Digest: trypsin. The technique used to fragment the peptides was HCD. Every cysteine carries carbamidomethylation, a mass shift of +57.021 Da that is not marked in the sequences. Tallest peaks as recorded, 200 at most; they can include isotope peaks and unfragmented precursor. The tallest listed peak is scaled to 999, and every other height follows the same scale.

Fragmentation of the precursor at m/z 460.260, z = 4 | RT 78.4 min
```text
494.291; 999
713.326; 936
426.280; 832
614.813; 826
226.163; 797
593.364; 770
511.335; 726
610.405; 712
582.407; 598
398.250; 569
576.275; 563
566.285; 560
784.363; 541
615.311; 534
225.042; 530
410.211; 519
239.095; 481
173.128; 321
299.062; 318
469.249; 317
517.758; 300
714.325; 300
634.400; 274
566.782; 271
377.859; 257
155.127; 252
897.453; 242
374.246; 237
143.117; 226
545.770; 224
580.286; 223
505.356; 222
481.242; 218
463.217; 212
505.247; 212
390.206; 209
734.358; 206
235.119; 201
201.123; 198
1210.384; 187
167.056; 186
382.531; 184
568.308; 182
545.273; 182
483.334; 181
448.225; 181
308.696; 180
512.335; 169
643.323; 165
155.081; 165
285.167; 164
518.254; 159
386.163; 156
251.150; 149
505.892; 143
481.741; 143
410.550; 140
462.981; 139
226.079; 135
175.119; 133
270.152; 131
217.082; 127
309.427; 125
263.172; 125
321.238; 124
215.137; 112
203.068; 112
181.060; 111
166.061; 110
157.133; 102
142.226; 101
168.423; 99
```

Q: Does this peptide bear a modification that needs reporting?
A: Modifications to report: none.

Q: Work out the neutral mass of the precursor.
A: Using (m/z − 1.00728) × 4, the mass is 1837.011 Da.

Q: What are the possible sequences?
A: RQLIVPPHLAHGESGAR
Conf.: very strong

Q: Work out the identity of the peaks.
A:
m/z 175.119: y1
m/z 285.167: b2
m/z 377.859: y11+++
m/z 390.206: y4
m/z 398.250: b3
m/z 410.211: y12+++
m/z 511.335: b4
m/z 512.335: b4 M+1
m/z 517.758: y10++
m/z 566.285: y11++
m/z 566.782: y11++ M+1
m/z 576.275: y6
m/z 582.407: a5
m/z 593.364: b5-NH3
m/z 610.405: b5
m/z 614.813: y12++
m/z 615.311: y12++ M+1
m/z 713.326: y7
m/z 714.325: y7 M+1
m/z 784.363: y8
m/z 897.453: y9

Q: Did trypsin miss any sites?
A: Missed cleavage count: 1; located after R1.

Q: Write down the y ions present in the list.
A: y1, y4, y6, y7, y8, y9, y10, y11 and y12.